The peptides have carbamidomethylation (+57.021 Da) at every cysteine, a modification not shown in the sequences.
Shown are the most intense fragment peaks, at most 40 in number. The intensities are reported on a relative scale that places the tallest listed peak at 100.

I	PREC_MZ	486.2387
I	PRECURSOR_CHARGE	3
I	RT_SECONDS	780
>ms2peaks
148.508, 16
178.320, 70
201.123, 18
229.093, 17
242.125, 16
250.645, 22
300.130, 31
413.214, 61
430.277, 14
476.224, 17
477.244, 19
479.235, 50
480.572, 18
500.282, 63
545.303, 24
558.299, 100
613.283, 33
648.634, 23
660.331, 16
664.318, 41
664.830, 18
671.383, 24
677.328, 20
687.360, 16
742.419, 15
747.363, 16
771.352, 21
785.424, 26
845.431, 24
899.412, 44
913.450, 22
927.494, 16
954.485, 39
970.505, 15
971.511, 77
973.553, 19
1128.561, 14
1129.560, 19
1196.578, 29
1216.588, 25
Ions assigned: 687.360 z6, 845.431 z8, 1129.560 z10, 1216.588 z11, 677.328 z12++, 242.125 c2, 476.224 c4, 613.283 c5, 771.352 c7, 899.412 c8, 1196.578 c11, 664.318 c12++, 558.299 y5-NH3
Candidate peptides:
#1 SHSFHTGQTPVMK, probability 0.99
PTMs: none; Cleavages seen: 9 of 12; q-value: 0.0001; Order taken from the database: T6-G7, T9-V11

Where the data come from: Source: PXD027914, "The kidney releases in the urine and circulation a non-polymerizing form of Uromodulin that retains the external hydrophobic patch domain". Sample conditions: organism: Homo sapiens; method: Orbitrap Fusion Lumos, trypsin digest, EThcD. The peptides result from digestion with trypsin. The technique used to fragment the peptides was EThcD.